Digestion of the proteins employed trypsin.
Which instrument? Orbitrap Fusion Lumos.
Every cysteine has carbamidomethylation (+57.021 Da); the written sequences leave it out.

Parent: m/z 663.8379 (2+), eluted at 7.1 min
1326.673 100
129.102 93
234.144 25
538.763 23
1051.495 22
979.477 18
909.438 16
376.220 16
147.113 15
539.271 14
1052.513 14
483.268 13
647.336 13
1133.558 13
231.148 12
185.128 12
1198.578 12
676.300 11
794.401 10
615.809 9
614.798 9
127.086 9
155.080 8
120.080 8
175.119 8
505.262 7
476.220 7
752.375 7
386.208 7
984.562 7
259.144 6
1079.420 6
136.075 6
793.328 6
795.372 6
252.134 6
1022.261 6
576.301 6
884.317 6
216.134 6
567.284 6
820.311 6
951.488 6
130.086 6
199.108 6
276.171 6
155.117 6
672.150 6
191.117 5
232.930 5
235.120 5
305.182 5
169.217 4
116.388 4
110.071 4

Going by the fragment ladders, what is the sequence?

Precursor at m/z 663.8379 and 2+, hence neutral mass 1325.661 Da.

y series (read from the C-terminus; start 19.018, water plus a proton):
y1 147.113: +128.095 = K
y2 234.144: +87.031 = S
y3 305.182: +71.038 = A
y4 376.220: +71.038 = A
y5 505.262: +129.042 = E
y6 576.301: +71.039 = A
y7 647.336: +71.035 = A
y8 794.401: +147.065 = F
y9 909.438: +115.037 = D
y11 1051.495: +142.057 = a mass that would fit A + A
y12 1198.578: +147.083 = F
Subtracting the last y ion from MH+: 128.09 = K

Sequence with mass gaps: KF(142.057 Da)DFAAEAASK.

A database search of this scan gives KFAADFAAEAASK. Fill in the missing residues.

Gap 142.057 -> AA (142.074)
Calculated mass 1325.662 Da; observed 1325.661 Da.

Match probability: 0.99
Matched peaks: immonium F (120.080), y1-H2O (129.102), y1-NH3 (130.086), y1 (147.113), y2-H2O (216.134), y2 (234.144), b2-NH3 (259.144), b2 (276.171), y3 (305.182), y4 (376.220), y5 (505.262), b11-NH3²⁺ (538.763), y6 (576.301), y7 (647.336), y8 (794.401), y9 (909.438), y11 (1051.495), y12 (1198.578), precursor (1326.673)